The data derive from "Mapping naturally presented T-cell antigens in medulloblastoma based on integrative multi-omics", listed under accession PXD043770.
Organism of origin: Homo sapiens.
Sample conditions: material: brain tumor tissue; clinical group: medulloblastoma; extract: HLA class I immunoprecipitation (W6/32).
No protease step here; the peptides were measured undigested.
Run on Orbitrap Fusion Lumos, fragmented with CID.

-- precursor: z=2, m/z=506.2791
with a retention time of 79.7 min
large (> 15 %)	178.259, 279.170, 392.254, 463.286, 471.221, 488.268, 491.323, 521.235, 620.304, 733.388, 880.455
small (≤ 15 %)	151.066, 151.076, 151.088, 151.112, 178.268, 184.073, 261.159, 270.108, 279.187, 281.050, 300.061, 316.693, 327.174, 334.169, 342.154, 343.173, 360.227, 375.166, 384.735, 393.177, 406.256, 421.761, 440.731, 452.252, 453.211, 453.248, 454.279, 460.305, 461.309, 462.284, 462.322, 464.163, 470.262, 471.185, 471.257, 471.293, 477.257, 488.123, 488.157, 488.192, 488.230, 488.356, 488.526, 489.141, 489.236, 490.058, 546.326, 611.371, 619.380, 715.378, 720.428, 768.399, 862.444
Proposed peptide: GAYTQVIFL
Confidence: 0.99
Mods: none
Calculated mass: 1010.5437 Da
Mass error: -0.0 ppm
Intensity explained: 55%
Cleavages seen: 6 of 8
Source protein: Lysosomal alpha-glucosidase (GAA, P10253)
Species: Homo sapiens
Neutral mass: 1010.544 Da
Peak labels: 279.170 y2, 392.254 y3, 491.323 y4, 619.380 y5, 720.428 y6, 393.177 b4, 521.235 b5, 620.304 b6, 733.388 b7, 880.455 b8, 261.159 y2-H2O, 375.166 b4-H2O, 715.378 b7-H2O, 862.444 b8-H2O, 360.227 int. VIF